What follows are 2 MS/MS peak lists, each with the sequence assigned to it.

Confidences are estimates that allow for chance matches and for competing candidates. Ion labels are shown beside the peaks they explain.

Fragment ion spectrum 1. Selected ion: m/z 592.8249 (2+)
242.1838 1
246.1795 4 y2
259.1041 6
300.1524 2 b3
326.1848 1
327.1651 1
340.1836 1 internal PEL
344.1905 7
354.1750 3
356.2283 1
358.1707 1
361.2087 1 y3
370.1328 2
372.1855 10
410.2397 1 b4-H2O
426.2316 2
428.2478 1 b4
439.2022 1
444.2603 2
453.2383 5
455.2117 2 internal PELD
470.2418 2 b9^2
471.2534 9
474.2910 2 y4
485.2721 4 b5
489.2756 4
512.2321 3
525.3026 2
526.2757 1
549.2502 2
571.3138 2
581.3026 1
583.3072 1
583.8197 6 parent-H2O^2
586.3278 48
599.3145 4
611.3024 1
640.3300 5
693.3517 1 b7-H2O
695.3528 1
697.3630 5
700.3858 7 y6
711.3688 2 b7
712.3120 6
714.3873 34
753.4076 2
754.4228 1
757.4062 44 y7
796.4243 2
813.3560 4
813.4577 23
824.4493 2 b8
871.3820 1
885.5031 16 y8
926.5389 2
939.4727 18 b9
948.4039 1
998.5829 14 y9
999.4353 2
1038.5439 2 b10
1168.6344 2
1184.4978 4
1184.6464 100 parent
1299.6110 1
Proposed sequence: GELKGPELDVK
P(correct): 0.99
Modifications: none
Molecular formula: C52H89N13O18
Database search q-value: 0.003
Neutral mass: 1183.635 Da
Order not fixed by the main ion series: G1-E2, P6-E7

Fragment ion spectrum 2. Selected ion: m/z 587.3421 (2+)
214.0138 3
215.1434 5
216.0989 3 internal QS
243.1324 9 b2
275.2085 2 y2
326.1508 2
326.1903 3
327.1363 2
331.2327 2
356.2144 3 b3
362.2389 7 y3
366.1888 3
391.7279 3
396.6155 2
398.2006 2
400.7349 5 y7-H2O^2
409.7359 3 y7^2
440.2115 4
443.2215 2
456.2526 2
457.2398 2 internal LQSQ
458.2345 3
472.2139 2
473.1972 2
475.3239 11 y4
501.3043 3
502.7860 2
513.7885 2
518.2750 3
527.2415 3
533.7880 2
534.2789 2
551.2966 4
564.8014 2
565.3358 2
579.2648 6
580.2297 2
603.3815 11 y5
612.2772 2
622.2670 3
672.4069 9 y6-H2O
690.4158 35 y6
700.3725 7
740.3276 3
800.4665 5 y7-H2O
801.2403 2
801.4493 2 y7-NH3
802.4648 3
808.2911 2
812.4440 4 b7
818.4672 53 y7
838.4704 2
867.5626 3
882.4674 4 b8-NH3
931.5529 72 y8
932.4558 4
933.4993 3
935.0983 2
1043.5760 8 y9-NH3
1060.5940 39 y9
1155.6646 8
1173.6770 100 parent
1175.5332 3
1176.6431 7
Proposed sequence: IELQSQLSKK
P(correct): 0.99
Modifications: none
Molecular formula: C51H92N14O17
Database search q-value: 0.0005
Neutral mass: 1172.670 Da
Order not fixed by the main ion series: none

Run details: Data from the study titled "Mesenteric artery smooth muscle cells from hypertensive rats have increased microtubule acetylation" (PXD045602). In terms of species, the sample is from Rattus norvegicus. Protease used: trypsin. Run on timsTOF Pro. Note that fragments of known charge are reported as if singly charged.